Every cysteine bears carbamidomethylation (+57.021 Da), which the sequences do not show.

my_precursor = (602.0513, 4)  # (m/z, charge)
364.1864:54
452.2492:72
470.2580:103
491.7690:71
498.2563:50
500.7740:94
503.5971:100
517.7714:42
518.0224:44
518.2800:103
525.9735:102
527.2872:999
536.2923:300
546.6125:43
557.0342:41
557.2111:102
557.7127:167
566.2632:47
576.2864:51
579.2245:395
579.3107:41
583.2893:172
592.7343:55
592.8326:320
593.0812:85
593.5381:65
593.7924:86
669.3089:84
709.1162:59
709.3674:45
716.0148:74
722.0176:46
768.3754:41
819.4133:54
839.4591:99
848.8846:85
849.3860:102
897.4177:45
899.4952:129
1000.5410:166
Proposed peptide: NKQKPIWMRNPDEVTKEEY
Estimated probability: 0.60
Peaks accounted for:
- 503.5971: b12+++
- 546.6125: b13+++
- 566.2632: y13+++
- 669.3089: y5+
- 768.3754: y6+
- 819.4133: b13++
- 848.8846: y13++
- 849.3860: y13++ M+1
- 897.4177: y7+

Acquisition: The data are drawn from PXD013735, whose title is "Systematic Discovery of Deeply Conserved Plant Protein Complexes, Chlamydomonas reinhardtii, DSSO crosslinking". The sample comes from Chlamydomonas reinhardtii. The sample: run type: fraction series; strain: UTEX 90; material: whole-cell native extract; treatment: DSSO crosslinking (0.5 mM, 1 hour); extract: size exclusion chromatography fraction of native extract; fraction: SEC fraction 19. Proteins were proteolysed with chymotrypsin. Data were collected with CID fragmentation on Orbitrap Fusion Lumos.